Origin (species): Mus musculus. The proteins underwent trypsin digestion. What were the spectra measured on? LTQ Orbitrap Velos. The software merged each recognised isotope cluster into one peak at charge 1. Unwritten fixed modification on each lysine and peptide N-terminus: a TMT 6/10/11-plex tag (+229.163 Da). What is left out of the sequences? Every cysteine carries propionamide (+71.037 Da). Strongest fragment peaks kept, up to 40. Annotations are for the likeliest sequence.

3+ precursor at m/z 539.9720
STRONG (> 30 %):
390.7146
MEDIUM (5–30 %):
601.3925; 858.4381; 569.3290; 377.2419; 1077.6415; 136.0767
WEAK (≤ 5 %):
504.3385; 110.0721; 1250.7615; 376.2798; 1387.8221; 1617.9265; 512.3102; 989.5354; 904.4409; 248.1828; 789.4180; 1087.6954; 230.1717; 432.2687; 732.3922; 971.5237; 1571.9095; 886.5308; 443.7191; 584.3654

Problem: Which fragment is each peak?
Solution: 110.0721 -> Imm-H; 136.0767 -> Imm-Y; 230.1717 -> intact tag; 376.2798 -> y1; 432.2687 -> b2; 443.7191 -> b6-H2O^2; 504.3385 -> y2; 569.3290 -> b3; 584.3654 -> y3-NH3; 601.3925 -> y3; 732.3922 -> b4; 789.4180 -> b5; 886.5308 -> y6; 904.4409 -> b6

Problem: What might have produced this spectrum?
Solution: TTHYGS(+27.99)LPQK 0.90

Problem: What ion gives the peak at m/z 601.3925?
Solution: m/z 601.3925 corresponds to y3, i.e. the last 3 residues (PQK), charge 1+.

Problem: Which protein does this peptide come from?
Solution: Myelin basic protein (Mbp, P04370), residues 196 to 205.

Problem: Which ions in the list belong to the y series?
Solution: y1, y2, y3 and y6.